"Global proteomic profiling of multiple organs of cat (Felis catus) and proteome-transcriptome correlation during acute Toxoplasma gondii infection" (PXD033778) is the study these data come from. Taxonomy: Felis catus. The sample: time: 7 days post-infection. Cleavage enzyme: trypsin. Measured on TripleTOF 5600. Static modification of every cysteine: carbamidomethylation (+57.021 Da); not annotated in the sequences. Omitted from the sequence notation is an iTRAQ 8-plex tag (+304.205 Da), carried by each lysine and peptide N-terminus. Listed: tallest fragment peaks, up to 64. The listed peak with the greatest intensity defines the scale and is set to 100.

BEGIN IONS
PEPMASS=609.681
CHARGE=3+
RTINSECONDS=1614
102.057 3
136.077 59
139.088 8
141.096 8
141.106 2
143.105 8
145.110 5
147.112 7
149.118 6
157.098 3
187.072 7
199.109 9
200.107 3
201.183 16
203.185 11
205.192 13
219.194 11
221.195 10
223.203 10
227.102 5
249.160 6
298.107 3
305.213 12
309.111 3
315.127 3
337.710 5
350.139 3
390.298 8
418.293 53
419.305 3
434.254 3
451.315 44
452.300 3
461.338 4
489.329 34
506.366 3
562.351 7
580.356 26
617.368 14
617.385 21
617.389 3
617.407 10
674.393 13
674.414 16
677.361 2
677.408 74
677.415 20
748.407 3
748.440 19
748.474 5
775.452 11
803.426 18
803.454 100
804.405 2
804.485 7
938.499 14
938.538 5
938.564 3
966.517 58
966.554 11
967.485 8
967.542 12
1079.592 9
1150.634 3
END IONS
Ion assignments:
451.32: y1
580.36: y2
677.42: y3
748.44: y4
418.29: b1
489.33: b2
617.39: b3
674.41: b4
803.45: b5
966.52: b6
1079.59: b7
1150.63: b8
562.35: y2-H2O
390.30: a1
461.34: a2
775.45: a5
187.07: int GE
227.10: int PE
315.13: int QGE
136.08: immonium Y
305.21: tag ion
Best hit: LAQGEYIAPEK [very high]
Mods: only the fixed ones
Chemical formula: C69[13C]14H135N19[15N]2O24
Intensity explained: 56%
Cleavages seen: 10 of 10
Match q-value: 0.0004
Order not shown by the fragments: none